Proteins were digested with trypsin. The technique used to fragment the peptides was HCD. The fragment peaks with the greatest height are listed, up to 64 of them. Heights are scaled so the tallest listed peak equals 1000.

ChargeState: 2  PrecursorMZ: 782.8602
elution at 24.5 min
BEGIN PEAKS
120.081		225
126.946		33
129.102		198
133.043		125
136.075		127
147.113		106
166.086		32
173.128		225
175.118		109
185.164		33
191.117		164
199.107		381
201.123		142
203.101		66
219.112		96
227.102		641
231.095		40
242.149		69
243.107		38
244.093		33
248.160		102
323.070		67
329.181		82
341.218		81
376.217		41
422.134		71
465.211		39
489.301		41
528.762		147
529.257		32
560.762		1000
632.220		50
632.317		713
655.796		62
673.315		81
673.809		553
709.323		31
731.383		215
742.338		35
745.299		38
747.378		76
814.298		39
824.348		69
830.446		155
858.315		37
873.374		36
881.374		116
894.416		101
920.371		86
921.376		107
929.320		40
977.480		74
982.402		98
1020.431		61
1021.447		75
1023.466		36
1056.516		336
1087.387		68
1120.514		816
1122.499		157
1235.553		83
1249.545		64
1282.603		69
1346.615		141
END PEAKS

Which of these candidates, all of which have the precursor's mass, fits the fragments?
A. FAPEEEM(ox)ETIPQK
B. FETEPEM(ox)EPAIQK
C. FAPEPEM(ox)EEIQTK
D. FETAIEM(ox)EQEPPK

C, peptide FAPEPEM(ox)EEIQTK.

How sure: near certain
What each peak is:
120.081,imm. F
129.102,y1-H2O+
147.113,y1+
191.117,a2+
219.112,b2+
248.160,y2+
376.217,y3+
489.301,y4+
528.762,y9-CH4SO++
560.762,y9++
632.220,internal-PEM(ox)EE
673.809,y11++
709.323,y12++
745.299,internal-PEM(ox)EEI
747.378,y6+
894.416,y7+
1023.466,y8+
1056.516,y9-CH4SO+
1120.514,y9+
1249.545,y10+
1282.603,y11-CH4SO+
1346.615,y11+